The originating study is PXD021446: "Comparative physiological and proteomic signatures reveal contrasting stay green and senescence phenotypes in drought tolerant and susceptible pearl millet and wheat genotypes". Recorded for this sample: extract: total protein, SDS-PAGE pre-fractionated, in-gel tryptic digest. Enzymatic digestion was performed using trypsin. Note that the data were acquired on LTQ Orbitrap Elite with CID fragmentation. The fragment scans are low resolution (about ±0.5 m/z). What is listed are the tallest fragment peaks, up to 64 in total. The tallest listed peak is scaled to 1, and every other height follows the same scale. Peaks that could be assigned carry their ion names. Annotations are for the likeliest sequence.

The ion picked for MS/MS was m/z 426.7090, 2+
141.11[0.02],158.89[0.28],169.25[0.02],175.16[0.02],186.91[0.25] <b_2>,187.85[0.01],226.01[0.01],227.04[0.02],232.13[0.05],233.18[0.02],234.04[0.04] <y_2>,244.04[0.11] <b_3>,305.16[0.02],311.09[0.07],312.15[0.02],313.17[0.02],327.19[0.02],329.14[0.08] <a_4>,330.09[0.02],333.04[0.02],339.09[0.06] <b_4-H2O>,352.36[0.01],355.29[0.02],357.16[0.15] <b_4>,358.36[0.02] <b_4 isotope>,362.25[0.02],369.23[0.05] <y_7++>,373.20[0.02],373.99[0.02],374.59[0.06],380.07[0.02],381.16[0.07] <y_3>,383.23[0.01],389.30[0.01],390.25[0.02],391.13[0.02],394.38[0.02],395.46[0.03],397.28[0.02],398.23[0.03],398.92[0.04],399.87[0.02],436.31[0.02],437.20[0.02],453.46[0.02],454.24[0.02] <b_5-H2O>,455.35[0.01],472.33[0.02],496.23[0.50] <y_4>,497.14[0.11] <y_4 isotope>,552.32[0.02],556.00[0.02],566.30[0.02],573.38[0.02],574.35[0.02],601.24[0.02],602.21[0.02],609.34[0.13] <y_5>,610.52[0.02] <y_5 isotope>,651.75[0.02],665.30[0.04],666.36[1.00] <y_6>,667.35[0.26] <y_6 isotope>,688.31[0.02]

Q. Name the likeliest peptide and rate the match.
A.
1. DAGLDFSK	99%